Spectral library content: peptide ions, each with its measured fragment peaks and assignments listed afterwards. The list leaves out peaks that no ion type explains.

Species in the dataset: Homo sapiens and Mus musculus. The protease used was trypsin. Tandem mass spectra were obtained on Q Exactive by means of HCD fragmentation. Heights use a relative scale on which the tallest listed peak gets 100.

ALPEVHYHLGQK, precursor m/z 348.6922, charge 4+
101.071 12 imm Q
110.071 49 imm H
129.102 63 y1-H2O+
130.086 49 y1-NH3+
136.076 18 imm Y
147.113 65 y1+
157.134 100 a2+
185.128 15 b2+
199.108 29 internal-PE-CO
201.124 15 internal-EV-CO
209.140 5 internal-VH-CO
227.103 25 internal-PE
229.118 8 internal-EV
237.135 11 internal-VH
251.151 8 internal-HL
258.145 7 y2-NH3+
273.135 8 internal-HY-CO
291.672 10 y5++
301.129 16 internal-HY
326.172 7 internal-PEV
332.193 19 y3+
366.178 7 internal-EVH
403.212 21 y10+++
441.733 26 y7++
445.277 17 y4+
463.229 10 internal-PEVH
491.267 9 y8++
546.782 10 y9-H2O++
555.790 6 y9++
582.337 12 y5+
626.294 6 internal-PEVHY
745.402 14 y6+
763.350 5 internal-PEVHYH
Chance of being right: 0.99

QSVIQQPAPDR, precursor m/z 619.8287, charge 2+
101.071 17 a1+
175.119 45 y1+
198.088 21 b2-H2O+
216.098 23 b2+
297.156 29 b3-H2O+
315.166 24 b3+
387.200 30 y3+
410.239 8 b4-H2O+
411.225 14 b4-NH3+
555.289 100 y5+
610.823 65 prec-H2O++
683.350 24 y6+
794.381 15 y7-NH3+
811.406 42 y7+
924.490 31 y8+
1023.565 15 y9+
Chance of being right: 0.99

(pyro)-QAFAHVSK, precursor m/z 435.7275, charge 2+
110.071 52 imm H
120.081 87 imm F
129.102 100 y1-H2O+
130.086 28 y1-NH3+
147.113 45 y1+
155.081 12 a2+
183.076 7 b2+
234.145 21 y2+
235.640 6 y4++
271.160 6 y5++
302.149 5 a3+
308.173 10 internal-AHV
330.146 7 b3+
333.214 14 y3+
344.694 8 y6++
356.172 11 internal-FAH
470.272 15 y4+
510.246 13 a5+
538.242 21 b5+
541.310 16 y5+
637.313 5 b6+
Chance of being right: 0.99